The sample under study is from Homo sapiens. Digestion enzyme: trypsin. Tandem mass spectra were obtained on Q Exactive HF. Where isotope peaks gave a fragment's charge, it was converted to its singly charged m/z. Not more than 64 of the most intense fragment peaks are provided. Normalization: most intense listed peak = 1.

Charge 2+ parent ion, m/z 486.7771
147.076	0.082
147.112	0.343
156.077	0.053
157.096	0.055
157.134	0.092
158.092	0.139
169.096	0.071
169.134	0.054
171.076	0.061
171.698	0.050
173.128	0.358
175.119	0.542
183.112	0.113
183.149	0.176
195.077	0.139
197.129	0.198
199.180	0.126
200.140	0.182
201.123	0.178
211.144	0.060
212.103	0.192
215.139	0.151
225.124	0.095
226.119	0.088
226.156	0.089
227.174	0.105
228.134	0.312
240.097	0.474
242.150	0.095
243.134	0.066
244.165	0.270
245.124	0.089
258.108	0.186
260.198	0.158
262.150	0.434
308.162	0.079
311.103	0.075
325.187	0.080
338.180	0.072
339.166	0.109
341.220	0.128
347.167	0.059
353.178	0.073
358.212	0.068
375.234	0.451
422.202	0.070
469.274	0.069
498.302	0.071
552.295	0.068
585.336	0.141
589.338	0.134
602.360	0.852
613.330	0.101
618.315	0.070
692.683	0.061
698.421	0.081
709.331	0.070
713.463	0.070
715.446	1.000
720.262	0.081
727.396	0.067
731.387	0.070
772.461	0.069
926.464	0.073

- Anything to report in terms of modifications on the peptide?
  No modification to report.

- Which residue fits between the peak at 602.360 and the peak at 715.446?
  A difference of 113.086 is observed; it matches leucine or isoleucine (L/I), residue mass 113.084.

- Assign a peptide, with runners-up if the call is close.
  EQLNLLSR (confident, 99%)

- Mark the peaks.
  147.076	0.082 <none>
147.112	0.343 <none>
156.077	0.053 <none>
157.096	0.055 <none>
157.134	0.092 <none>
158.092	0.139 <y1-NH3>
169.096	0.071 <none>
169.134	0.054 <none>
171.076	0.061 <none>
171.698	0.050 <none>
173.128	0.358 <int(LS-CO)>
175.119	0.542 <y1>
183.112	0.113 <int(LS-H2O)>
183.149	0.176 <none>
195.077	0.139 <none>
197.129	0.198 <none>
199.180	0.126 <int(LL-CO)>
200.140	0.182 <int(LN-CO)>
201.123	0.178 <int(LS)>
211.144	0.060 <none>
212.103	0.192 <none>
215.139	0.151 <none>
225.124	0.095 <none>
226.119	0.088 <none>
226.156	0.089 <none>
227.174	0.105 <int(LL)>
228.134	0.312 <int(LN)>
240.097	0.474 <b2-H2O>
242.150	0.095 <int(QL)>
243.134	0.066 <none>
244.165	0.270 <none>
245.124	0.089 <y2-NH3>
258.108	0.186 <b2>
260.198	0.158 <none>
262.150	0.434 <y2>
308.162	0.079 <none>
311.103	0.075 <none>
325.187	0.080 <none>
338.180	0.072 <none>
339.166	0.109 <none>
341.220	0.128 <int(LNL)>
347.167	0.059 <none>
353.178	0.073 <b3-H2O>
358.212	0.068 <y3-NH3>
375.234	0.451 <y3>
422.202	0.070 <none>
469.274	0.069 <int(QLNL)>
498.302	0.071 <none>
552.295	0.068 <none>
585.336	0.141 <y5-NH3>
589.338	0.134 <none>
602.360	0.852 <y5>
613.330	0.101 <none>
618.315	0.070 <none>
692.683	0.061 <none>
698.421	0.081 <y6-NH3>
709.331	0.070 <none>
713.463	0.070 <none>
715.446	1.000 <y6>
720.262	0.081 <none>
727.396	0.067 <none>
731.387	0.070 <none>
772.461	0.069 <none>
926.464	0.073 <none>

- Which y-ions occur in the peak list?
  y1, y2, y3, y5 and y6.